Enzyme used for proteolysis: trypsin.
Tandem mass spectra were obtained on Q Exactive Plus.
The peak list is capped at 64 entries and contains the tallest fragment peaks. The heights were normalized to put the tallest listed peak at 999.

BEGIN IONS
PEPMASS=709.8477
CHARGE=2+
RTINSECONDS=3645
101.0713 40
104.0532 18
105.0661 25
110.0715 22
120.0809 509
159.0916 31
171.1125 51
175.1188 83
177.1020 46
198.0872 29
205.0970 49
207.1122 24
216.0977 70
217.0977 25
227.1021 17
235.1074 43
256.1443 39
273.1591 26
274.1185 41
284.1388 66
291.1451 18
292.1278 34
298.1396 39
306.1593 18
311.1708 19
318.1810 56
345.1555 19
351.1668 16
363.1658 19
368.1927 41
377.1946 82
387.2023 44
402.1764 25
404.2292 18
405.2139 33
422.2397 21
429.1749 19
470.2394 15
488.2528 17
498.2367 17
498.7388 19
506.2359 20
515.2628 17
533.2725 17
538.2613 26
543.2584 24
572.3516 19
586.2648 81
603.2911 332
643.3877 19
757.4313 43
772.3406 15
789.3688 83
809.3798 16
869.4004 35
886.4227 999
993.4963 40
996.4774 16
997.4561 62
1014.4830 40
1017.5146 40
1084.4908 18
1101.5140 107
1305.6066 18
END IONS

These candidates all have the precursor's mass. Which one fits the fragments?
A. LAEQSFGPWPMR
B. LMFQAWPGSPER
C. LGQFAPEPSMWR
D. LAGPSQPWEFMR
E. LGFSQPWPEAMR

E, which is LGFSQPWPEAMR.

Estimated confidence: very high, 99%
Fragment ions: 101.0713 = imm. Q, 104.0532 = imm. M, 120.0809 = imm. F, 159.0916 = imm. W, 171.1125 = b2, 175.1188 = y1, 177.1020 = internal-GF-CO, 198.0872 = internal-SQ-H2O, 205.0970 = internal-GF, 207.1122 = internal-FS-CO, 216.0977 = internal-SQ, 217.0977 = internal-FS-H2O, 227.1021 = internal-PE, 235.1074 = internal-FS, 256.1443 = internal-PW-CO, 274.1185 = internal-GFS-H2O, 284.1388 = internal-PW, 292.1278 = internal-GFS, 298.1396 = internal-PEA, 306.1593 = y2, 318.1810 = b3, 345.1555 = internal-FSQ-H2O, 363.1658 = internal-FSQ, 377.1946 = y3, 387.2023 = b4-H2O, 405.2139 = b4, 498.7388 = y8-H2O²⁺, 506.2359 = y4, 515.2628 = b5-H2O, 533.2725 = b5, 586.2648 = y5-NH3, 603.2911 = y5, 772.3406 = y6-NH3, 789.3688 = y6, 869.4004 = y7-NH3, 886.4227 = y7, 996.4774 = y8-H2O, 997.4561 = y8-NH3, 1014.4830 = y8, 1084.4908 = y9-NH3, 1101.5140 = y9, 1305.6066 = y11